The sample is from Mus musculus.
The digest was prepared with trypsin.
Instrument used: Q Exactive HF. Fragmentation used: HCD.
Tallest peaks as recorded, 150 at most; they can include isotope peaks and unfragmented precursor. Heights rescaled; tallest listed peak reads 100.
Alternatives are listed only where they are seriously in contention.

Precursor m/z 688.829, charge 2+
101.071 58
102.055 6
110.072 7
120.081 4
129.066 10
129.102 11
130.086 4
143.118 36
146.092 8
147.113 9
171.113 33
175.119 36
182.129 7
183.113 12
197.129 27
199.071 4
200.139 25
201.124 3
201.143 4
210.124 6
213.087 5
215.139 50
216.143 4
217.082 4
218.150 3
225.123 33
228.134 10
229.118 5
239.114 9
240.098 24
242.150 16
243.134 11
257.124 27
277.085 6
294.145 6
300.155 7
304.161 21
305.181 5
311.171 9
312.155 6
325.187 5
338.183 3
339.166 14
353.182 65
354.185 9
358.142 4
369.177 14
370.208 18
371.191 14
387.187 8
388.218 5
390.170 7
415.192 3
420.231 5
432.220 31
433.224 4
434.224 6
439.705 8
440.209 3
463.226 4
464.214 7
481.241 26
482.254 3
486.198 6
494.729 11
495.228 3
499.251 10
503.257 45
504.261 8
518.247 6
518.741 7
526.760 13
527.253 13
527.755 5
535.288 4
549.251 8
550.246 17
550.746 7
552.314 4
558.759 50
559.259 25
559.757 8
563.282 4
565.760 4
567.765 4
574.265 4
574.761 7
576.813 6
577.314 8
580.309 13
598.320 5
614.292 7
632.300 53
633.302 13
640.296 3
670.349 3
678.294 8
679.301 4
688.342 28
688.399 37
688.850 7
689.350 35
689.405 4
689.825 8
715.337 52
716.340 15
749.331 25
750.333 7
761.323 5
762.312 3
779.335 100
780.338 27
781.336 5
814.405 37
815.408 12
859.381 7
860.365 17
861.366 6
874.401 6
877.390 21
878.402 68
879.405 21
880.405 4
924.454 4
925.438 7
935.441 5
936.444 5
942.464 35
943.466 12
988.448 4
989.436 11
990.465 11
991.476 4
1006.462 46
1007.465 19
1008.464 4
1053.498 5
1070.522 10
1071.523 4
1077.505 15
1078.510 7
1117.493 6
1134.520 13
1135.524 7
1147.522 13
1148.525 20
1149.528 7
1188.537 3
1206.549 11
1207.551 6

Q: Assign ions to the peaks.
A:
imm. Q: 101.071
a1: 102.055
y1: 175.119
internal-QV-28: 200.139
internal-QV-28+i: 201.143
a2: 215.139
a2+i: 216.143
b2-18: 225.123
internal-QV: 228.134
internal-LQ: 242.150
b2: 243.134
internal-QQ: 257.124
internal-M[Oxidation]E: 277.085
y2: 304.161
b3-18: 353.182
b3-18+i: 354.185
internal-LQQ: 370.208
b3: 371.191
y6^2: 390.170
y3-17: 415.192
y3: 432.220
y3+i: 433.224
y7^2: 439.705
y7^2+i: 440.209
b4-18: 481.241
y8-18^2: 494.729
y8-18^2+i: 495.228
b4: 499.251
y4: 503.257
y4+i: 504.261
y9-18^2: 558.759
y9-18^2+i: 559.259
y9-18^2+2i: 559.757
y9^2: 567.765
b5-18: 580.309
b5: 598.320
y5-18: 614.292
y5: 632.300
y5+i: 633.302
y6-64: 715.337
y6-64+i: 716.340
y6-18: 761.323
y6-17: 762.312
y6: 779.335
y6+i: 780.338
y6+2i: 781.336
y7-64: 814.405
y7-64+i: 815.408
b7: 874.401
y7: 878.402
y7+i: 879.405
y7+2i: 880.405
y8-64: 942.464
y8-64+i: 943.466
y8-18: 988.448
y8-17: 989.436
y8: 1006.462
y8+i: 1007.465
y8+2i: 1008.464
y9-64: 1070.522
y9-64+i: 1071.523
y9-17: 1117.493
y9: 1134.520
y9+i: 1135.524

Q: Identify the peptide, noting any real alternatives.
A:
1) ELQQVM[Oxidation]EAQER	99%